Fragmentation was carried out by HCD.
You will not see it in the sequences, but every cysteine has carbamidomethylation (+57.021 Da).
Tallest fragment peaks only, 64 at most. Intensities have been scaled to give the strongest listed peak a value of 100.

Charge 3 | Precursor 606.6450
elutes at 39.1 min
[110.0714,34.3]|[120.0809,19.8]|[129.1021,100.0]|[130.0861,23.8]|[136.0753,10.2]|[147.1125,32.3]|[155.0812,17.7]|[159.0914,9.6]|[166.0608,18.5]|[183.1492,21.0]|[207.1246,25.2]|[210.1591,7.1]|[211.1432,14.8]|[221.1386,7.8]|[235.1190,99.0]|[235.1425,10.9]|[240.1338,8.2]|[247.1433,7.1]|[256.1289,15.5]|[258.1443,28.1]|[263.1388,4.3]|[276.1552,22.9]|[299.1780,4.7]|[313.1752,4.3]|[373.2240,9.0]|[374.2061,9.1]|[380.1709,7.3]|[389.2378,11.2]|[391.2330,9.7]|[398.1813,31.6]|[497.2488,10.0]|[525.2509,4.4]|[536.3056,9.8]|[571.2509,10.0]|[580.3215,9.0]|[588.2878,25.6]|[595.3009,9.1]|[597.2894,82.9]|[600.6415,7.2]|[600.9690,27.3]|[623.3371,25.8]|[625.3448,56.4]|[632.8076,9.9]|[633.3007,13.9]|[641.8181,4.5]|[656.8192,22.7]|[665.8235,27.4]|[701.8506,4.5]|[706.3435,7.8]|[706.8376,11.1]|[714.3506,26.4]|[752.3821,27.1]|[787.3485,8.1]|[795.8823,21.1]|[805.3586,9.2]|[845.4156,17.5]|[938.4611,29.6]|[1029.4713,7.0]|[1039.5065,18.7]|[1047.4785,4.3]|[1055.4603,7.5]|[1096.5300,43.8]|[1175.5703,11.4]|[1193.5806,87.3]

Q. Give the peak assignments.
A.
- immonium H, 110.07
- immonium F, 120.08
- y1-H2O, 129.10
- y1-NH3, 130.09
- immonium Y, 136.08
- y1, 147.11
- int. PG, 155.08
- immonium W, 159.09
- int. PH-CO, 207.12
- b2-H2O, 210.16
- b2-NH3, 211.14
- int. PH, 235.12
- int. VY-CO, 235.14
- int. PGT, 256.13
- y2-H2O, 258.14
- int. VY, 263.14
- y2, 276.16
- b5^2, 313.18
- b3-H2O, 373.22
- b3-NH3, 374.21
- y3, 389.24
- b3, 391.23
- int. YPH, 398.18
- int. VYPH, 497.25
- y4, 536.31
- int. PGTWE, 571.25
- y10-H2O^2, 588.29
- y10^2, 597.29
- p-H2O^3, 600.64
- p-NH3^3, 600.97
- y5, 623.34
- b5, 625.34
- b11-H2O^2, 632.81
- b11-NH3^2, 633.30
- b11^2, 641.82
- y11-H2O^2, 656.82
- y11^2, 665.82
- b12-H2O^2, 706.34
- b12-NH3^2, 706.84
- y12^2, 714.35
- y6, 752.38
- y13^2, 795.88
- y14^2, 845.42
- y7, 938.46
- y8, 1039.51
- y9, 1096.53
- y10-H2O, 1175.57
- y10, 1193.58

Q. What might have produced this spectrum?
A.
- KVYPHPGTWESFLEK: near certain, 99%

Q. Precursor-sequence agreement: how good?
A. Theoretical m/z 606.6455; mass error -0.9 ppm.